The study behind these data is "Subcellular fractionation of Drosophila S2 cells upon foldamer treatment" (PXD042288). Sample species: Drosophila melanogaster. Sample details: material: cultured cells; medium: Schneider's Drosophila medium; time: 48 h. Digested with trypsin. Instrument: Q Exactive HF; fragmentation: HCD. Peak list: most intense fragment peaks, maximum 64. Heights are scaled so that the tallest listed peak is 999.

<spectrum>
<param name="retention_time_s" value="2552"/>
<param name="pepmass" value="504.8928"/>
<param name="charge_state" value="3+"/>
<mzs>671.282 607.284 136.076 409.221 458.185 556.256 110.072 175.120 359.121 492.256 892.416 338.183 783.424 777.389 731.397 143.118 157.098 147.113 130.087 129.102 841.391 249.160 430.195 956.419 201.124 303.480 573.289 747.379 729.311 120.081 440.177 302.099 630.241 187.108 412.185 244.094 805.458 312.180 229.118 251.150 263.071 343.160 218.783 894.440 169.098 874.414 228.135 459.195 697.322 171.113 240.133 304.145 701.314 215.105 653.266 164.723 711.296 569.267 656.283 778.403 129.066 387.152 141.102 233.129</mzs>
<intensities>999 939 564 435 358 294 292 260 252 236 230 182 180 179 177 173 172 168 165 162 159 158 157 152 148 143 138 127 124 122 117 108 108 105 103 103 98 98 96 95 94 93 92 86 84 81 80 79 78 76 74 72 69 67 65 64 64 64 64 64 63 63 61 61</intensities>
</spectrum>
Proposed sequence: VGADDVDGIDM[+15.9949]AYR
Probability correct: 99%
Modifications: oxidation on M11 | Chemical formula: C62H97N17O25S | Monoisotopic mass: 1511.6562 Da | Share of listed intensity explained: 69% | Bonds covered: 12 of 13 | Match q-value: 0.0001 | Observed mass: 1511.657 Da | Order not shown by the fragments: V1-G2
Labelled peaks:
m/z 671.282: y5
m/z 607.284: y5-CH4SO
m/z 136.076: immonium Y
m/z 409.221: y3
m/z 458.185: b5
m/z 556.256: y4
m/z 175.120: y1
m/z 359.121: int GADD
m/z 492.256: y4-CH4SO
m/z 892.416: y8-CH4SO
m/z 338.183: y2
m/z 777.389: y7-CH4SO
m/z 143.118: int GI-CO
m/z 157.098: b2
m/z 129.102: a2
m/z 841.391: y7
m/z 430.195: a5
m/z 956.419: y8
m/z 201.124: int ID-CO
m/z 729.311: b8
m/z 440.177: b5-H2O
m/z 302.099: int ADD
m/z 187.108: int DV-CO
m/z 244.094: int GAD
m/z 229.118: int ID
m/z 263.071: int DM[+15.9949]
m/z 343.160: b4
m/z 228.135: b3
m/z 171.113: int GI
m/z 701.314: a8
m/z 215.105: int DV
m/z 711.296: b8-H2O
m/z 129.066: int GA
m/z 387.152: int DVDG